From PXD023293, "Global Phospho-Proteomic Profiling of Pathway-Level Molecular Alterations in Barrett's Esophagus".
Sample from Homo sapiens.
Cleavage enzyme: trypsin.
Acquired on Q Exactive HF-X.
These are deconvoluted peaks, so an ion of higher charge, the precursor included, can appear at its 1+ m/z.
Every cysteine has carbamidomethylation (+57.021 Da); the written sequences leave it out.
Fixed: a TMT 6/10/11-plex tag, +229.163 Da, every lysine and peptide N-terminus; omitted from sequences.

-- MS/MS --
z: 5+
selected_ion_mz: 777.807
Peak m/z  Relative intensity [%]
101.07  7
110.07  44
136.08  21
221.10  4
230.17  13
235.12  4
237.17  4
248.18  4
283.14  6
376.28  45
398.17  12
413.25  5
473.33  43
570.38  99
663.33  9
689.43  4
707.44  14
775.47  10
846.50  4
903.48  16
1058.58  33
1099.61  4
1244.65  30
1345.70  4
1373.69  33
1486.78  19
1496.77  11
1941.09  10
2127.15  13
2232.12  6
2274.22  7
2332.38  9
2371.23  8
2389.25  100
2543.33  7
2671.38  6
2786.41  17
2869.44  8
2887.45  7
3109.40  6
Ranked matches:
1. FRLEAPDADELPKGEFDPGQDTYQHPPK, 0.99
Modified residues: only the fixed ones; Theoretical neutral mass: 3883.9990 Da; Share of listed intensity explained: 94%; Bonds covered: 18 of 27; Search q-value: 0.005; Protein match: Aconitate hydratase, mitochondrial (ACO2, Q99798); Location: 522-549; Protein's organism: Homo sapiens; Observed mass: 3883.999 Da; Order taken from the database: F1-E4, P6-D7, A8-D9, P12-K13, G14-E15, P18-G19, Y23-Q24
Fragment ions: 101.07 [imm Q], 110.07 [imm H], 136.08 [imm Y], 230.17 [cleaved tag], 235.12 [HP internal], 237.17 [y(2)++], 283.14 [PGQ internal], 376.28 [y(1)], 398.17 [DPGQ internal], 473.33 [y(2)], 570.38 [y(3)], 689.43 [y(4)-H2O], 707.44 [y(4)], 775.47 [b(4)], 846.50 [b(5)], 903.48 [PKGEFD internal], 1058.58 [b(7)], 1099.61 [y(7)], 1244.65 [b(9)], 1345.70 [a(10)], 1373.69 [b(10)], 1486.78 [b(11)], 1496.77 [y(11)], 1941.09 [b(13)], 2127.15 [b(15)], 2274.22 [b(16)], 2371.23 [b(17)-H2O], 2389.25 [b(17)], 2543.33 [b(19)], 2671.38 [b(20)], 2786.41 [b(21)], 2869.44 [b(22)-H2O], 2887.45 [b(22)]